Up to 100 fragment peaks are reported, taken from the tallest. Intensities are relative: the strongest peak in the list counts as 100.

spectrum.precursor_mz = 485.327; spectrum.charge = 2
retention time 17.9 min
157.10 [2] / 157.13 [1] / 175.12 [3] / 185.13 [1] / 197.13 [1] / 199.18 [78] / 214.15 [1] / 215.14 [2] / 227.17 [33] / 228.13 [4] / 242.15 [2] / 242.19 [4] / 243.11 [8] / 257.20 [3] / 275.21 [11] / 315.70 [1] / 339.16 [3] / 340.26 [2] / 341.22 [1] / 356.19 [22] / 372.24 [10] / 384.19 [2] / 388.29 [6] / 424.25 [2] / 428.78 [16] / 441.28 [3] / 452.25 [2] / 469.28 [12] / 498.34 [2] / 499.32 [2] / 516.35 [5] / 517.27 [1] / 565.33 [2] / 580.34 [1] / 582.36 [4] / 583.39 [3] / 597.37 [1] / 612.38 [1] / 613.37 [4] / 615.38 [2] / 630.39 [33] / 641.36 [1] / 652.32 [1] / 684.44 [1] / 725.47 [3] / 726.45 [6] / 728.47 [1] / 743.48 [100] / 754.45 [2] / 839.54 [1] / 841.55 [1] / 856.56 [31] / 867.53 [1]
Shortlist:
* LLLNQLKK (confident)
Mods: none
Theoretical neutral mass: 968.6383 Da
Intensity explained: 90%
Bond coverage: 6 of 7
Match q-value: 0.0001
Fragment ions: 199.18 a(2), 214.15 internal QL-CO, 227.17 b(2), 228.13 internal LN, 242.15 internal QL, 242.19 internal LK, 243.11 internal NQ, 257.20 y(2)-H2O, 275.21 y(2), 315.70 y(5)++, 340.26 b(3), 341.22 internal LLN, 356.19 internal LNQ, 372.24 y(6)++, 388.29 y(3), 428.78 y(7)++, 469.28 internal LLNQ, 498.34 y(4)-H2O, 499.32 y(4)-NH3, 516.35 y(4), 565.33 b(5)-NH3, 582.36 b(5), 613.37 y(5)-NH3, 630.39 y(5), 726.45 y(6)-NH3, 743.48 y(6), 839.54 y(7)-NH3, 856.56 y(7)

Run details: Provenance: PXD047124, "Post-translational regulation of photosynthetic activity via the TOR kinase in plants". The sample analysed here came from Nicotiana benthamiana. The sample was digested using trypsin. The spectra come from Q Exactive, and fragmentation was by HCD.